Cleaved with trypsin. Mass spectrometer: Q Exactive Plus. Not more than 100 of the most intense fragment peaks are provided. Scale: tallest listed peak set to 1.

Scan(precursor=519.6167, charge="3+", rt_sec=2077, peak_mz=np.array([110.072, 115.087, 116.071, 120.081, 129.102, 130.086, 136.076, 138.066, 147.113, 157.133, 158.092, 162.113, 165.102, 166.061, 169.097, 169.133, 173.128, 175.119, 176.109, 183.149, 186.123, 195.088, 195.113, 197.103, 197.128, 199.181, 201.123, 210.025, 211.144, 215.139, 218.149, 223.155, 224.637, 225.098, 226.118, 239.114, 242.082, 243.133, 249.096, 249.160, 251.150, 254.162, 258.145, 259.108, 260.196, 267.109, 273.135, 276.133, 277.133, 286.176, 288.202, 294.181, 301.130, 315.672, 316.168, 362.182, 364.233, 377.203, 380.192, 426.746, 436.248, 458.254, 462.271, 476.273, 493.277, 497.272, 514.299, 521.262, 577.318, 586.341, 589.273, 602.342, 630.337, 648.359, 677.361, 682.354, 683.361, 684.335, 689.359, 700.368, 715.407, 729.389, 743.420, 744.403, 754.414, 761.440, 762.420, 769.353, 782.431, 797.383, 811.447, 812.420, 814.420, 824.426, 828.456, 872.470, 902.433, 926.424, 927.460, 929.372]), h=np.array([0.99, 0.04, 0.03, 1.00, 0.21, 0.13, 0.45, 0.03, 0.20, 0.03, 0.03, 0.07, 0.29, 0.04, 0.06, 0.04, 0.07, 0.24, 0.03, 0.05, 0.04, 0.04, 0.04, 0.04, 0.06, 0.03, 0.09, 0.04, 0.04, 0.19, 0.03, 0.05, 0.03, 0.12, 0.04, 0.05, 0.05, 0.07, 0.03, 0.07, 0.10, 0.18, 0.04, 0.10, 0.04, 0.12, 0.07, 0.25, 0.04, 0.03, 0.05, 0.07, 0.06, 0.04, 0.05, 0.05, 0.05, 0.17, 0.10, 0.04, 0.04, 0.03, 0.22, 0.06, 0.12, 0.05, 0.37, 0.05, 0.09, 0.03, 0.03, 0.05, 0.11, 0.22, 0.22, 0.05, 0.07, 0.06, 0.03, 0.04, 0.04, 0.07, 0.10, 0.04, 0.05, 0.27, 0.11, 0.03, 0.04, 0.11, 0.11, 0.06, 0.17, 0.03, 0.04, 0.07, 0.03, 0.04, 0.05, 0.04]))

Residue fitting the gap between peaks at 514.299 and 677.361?
The gap is 163.062, which matches tyrosine (Y), residue mass 163.063.

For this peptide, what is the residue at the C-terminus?
That is arginine (R).

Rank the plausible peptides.
HEILHLHYPIER (0.99)

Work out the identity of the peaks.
[(110.07, "immonium H"), (136.08, "immonium Y"), (514.30, "y_4"), (175.12, "y_1"), (677.36, "y_5"), (814.42, "y_6"), (267.11, "b_2"), (493.28, "b_4"), (630.34, "b_5"), (743.42, "b_6"), (380.19, "b_3"), (364.23, "int. ILH"), (239.11, "a_2"), (362.18, "b_3-H2O"), (602.34, "a_5"), (497.27, "y_4-NH3"), (315.67, "b_5^2"), (158.09, "y_1-NH3"), (249.10, "b_2-H2O")]